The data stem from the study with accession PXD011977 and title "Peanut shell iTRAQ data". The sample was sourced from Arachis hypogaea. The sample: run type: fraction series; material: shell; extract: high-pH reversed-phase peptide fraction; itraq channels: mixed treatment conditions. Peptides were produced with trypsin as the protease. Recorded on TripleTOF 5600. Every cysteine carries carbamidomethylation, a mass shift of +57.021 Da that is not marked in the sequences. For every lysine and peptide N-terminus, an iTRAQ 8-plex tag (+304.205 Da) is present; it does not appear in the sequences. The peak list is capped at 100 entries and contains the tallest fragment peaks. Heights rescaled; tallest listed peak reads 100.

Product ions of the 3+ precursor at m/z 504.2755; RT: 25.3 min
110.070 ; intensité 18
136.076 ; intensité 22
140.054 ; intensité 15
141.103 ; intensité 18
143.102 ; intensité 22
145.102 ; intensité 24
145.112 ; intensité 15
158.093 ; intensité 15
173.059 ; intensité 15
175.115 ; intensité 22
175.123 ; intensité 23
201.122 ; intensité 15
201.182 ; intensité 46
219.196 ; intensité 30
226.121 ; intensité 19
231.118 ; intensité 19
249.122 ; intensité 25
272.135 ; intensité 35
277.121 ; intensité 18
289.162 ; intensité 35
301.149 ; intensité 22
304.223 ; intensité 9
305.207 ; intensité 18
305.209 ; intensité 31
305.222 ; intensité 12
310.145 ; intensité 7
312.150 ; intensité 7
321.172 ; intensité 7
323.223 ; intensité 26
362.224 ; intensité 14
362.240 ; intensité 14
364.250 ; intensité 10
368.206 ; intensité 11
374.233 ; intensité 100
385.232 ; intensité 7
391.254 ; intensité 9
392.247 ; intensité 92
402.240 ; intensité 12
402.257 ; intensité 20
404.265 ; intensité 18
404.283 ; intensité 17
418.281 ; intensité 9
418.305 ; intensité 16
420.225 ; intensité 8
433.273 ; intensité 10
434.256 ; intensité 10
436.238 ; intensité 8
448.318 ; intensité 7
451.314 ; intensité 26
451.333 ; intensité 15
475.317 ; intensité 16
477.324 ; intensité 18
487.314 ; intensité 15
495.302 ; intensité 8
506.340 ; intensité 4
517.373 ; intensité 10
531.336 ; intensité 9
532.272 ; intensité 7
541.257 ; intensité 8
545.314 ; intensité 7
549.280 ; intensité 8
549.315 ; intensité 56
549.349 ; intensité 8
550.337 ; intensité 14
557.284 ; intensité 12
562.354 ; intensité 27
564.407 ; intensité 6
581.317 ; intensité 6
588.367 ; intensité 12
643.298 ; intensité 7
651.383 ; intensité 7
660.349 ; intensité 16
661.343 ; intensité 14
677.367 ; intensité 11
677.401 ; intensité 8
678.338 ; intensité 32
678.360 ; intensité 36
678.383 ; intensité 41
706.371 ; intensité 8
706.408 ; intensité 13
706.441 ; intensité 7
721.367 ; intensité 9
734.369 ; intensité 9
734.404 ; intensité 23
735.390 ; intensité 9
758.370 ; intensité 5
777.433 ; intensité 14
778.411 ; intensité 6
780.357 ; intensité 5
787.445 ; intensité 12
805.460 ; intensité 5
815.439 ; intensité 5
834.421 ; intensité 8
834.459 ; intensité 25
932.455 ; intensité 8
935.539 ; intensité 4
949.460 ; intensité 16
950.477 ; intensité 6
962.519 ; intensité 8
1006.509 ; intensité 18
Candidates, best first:
- SIGN[+0.9840]GVQ[+0.9840]FLNR, probability 98%
Precursor mass error: -3.1 ppm; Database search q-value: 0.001; Neutral mass: 1509.805 Da; Residues the ladder does not order: none
Assigned peaks: 392.247 is b(1), 549.315 is y(4), 678.360 is y(5), 289.162 is y(2), 272.135 is y(2)-NH3, 562.354 is b(3), 834.459 is y(7), 734.404 is b(5), 175.123 is y(1), 1006.509 is y(9), 477.324 is a(2), 660.349 is b(4)-NH3, 949.460 is y(8), 158.093 is y(1)-NH3, 487.314 is b(2)-H2O, 661.343 is y(5)-NH3, 777.433 is y(6), 706.408 is a(5), 402.240 is y(3), 677.367 is b(4), 364.250 is a(1), 962.519 is b(7), 932.455 is y(8)-NH3